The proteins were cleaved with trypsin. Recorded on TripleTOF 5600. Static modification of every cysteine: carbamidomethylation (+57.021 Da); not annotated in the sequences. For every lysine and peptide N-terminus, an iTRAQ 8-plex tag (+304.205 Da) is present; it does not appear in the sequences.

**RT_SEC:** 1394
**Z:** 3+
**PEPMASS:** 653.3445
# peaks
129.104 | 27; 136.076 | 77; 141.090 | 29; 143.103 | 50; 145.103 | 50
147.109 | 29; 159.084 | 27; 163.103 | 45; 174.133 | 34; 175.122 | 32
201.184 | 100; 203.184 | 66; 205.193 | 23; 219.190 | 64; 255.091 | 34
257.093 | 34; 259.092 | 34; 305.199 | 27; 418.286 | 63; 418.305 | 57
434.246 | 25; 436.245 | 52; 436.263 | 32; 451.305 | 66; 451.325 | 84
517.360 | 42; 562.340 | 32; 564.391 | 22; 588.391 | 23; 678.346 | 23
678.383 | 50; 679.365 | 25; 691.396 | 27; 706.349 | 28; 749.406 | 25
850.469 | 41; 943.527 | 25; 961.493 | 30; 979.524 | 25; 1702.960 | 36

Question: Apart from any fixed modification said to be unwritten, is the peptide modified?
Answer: No, there is none to report.

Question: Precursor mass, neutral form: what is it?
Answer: 1957.012 Da; that is (m/z − 1.00728) times 3.

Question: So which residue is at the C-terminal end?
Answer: The residue is lysine (K).

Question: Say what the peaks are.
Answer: y1+ (451.325), b1+ (436.245), b3+ (678.383), b4+ (749.406), b5+ (850.469), b6+ (979.524), y2-NH3+ (562.340), y3-NH3+ (691.396), b6-H2O+ (961.493)

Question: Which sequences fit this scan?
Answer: MLEATELGTEQK [very strong]

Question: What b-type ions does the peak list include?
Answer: b1, b3, b4, b5 and b6.

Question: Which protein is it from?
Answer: Phytochrome (Ahy_B09g096187, A0A444XJ09), residues 919 to 930; the same sequence is also encoded elsewhere (other genes: 1).

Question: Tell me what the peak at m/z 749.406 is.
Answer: The peak at m/z 749.406 is the ion b4+, which here means the first 4 residues (MLEA), charge 1+.